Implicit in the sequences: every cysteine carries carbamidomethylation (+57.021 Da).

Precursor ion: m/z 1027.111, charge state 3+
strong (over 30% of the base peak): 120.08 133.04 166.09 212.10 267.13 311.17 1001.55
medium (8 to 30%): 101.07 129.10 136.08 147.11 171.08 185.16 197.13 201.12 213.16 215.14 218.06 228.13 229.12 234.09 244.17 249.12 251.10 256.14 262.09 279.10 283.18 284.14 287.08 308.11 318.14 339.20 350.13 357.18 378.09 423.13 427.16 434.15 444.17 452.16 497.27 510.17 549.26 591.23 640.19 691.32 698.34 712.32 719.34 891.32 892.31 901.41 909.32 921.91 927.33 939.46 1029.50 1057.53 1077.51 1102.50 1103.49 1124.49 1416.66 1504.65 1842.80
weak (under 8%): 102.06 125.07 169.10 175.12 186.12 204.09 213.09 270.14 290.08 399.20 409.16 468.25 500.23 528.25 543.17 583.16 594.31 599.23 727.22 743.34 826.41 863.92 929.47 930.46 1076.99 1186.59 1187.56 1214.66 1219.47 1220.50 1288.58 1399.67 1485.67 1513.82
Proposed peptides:
#1 GCCFDSSIPNVPWCFKPLQETECTF (prob. 90%)
Calculated monoisotopic mass: 3078.3020 Da
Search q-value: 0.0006
Protein: Trefoil factor 3 (Tff3, Q62395)
Position in protein: 57-81
Annotation:
m/z 311.17: int(PNV)
m/z 267.13: y2
m/z 120.08: Imm-F
m/z 133.04: Imm-C(cam)
m/z 166.09: y1
m/z 350.13: int(FDS)
m/z 427.16: y3
m/z 719.34: int(PWCFK)
m/z 423.13: int(CFD)
m/z 444.17: int(PWC)
m/z 378.09: b3
m/z 1124.49: y9
m/z 921.91: y14^2
m/z 909.32: b8-H2O
m/z 927.33: b8
m/z 591.23: int(PWCF)
m/z 1842.80: y14
m/z 218.06: b2
m/z 640.19: b5
m/z 101.07: Imm-Q
m/z 510.17: int(CFDS)
m/z 698.34: int(PLQETE)
m/z 339.20: int(PLQ)
m/z 691.32: y11-H2O^2
m/z 249.12: y2-H2O
m/z 901.41: y22^3
m/z 727.22: b6
m/z 468.25: int(PLQE)
m/z 1399.67: y11
m/z 1076.99: y17^2
m/z 594.31: int(PNVPW)
m/z 1219.47: b11-H2O
m/z 102.06: Imm-E
m/z 409.16: y3-H2O
m/z 583.16: int(CCFD)

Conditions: Species listed for the study: Homo sapiens and Mus musculus. Protease used: trypsin. Fragmentation was carried out by HCD.